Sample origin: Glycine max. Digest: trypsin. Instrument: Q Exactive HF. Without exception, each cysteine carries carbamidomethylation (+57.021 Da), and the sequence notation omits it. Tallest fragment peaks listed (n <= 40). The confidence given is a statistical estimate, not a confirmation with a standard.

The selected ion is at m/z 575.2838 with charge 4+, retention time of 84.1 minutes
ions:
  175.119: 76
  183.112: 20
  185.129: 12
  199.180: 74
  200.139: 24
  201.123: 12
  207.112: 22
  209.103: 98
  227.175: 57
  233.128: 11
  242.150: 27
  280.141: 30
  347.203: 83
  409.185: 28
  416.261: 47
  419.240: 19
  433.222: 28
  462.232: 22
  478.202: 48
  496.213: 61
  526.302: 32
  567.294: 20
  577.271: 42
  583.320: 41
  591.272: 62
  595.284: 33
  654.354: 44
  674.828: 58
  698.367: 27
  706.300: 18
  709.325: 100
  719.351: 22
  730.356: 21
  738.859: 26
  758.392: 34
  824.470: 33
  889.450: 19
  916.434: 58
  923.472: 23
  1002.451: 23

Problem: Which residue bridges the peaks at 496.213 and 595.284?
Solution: The gap amounts to 99.071; the matching residue is valine (V) at residue mass 99.068.

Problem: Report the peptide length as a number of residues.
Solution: Peptide length = 20 residues.

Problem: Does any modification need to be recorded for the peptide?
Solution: Nope.

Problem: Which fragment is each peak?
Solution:
b7 709.325
b2 209.103
y3 347.203
y1 175.119
y5 591.272
b5 496.213
y11 2+ 674.828
y8 916.434
b5-H2O 478.202
b6-H2O 577.271
b6 595.284
b3 280.141
b4 409.185
internal FER 433.222
internal LQ 242.150
y12 2+ 738.859
y4 462.232
y6 706.300

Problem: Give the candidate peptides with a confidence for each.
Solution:
1. AHAESVNLQFERPLDEDTAR, probability 99%

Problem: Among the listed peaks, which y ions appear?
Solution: y1, y3, y4, y5, y6, y8, y11 and y12.

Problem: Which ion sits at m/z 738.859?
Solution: m/z 738.859 is labelled y12 2+, which refers to the last 12 residues (QFERPLDEDTAR), charge 2+.